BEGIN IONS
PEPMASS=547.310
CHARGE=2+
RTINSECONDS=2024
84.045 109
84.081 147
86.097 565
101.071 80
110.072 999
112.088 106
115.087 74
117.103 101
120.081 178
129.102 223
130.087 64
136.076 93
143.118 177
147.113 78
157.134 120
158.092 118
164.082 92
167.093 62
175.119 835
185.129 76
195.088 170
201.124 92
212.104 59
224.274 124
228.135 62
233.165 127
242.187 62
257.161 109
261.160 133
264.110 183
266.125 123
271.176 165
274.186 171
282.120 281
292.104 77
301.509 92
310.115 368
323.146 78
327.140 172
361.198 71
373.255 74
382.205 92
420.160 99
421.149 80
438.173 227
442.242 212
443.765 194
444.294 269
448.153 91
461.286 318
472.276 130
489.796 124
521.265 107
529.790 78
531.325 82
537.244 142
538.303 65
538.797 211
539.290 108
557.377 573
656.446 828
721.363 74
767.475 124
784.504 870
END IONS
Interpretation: NGHEVLAVVR
Reliability: secure, 99%
Monoisotopic mass: 1092.6040 Da | Share of listed intensity explained: 52% | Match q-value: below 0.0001 | Observed mass: 1092.605 Da | Order taken from the database: N1-E4
Peak annotations: imm(E-18) at 84.045, imm(L/I) at 86.097, imm(H) at 110.072, imm(R-17) at 112.088, int(LA-28) at 157.134, y1-17 at 158.092, int(GH-28) at 167.093, y1 at 175.119, int(LA) at 185.129, int(GH) at 195.088, y2-17 at 257.161, y2 at 274.186, b3-17 at 292.104, y3 at 373.255, b4-18 at 420.160, b4-17 at 421.149, b4 at 438.173, y4 at 444.294, b5 at 537.244, p-18(2+) at 538.303, p-17(2+) at 538.797, y5 at 557.377, y6 at 656.446, b7 at 721.363, y7-18 at 767.475

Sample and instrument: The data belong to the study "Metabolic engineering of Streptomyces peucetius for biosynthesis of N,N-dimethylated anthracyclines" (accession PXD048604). Derived from Streptomyces peucetius subsp. caesius. The protease here was trypsin. Precursors were fragmented using HCD; instrument: Q Exactive HF.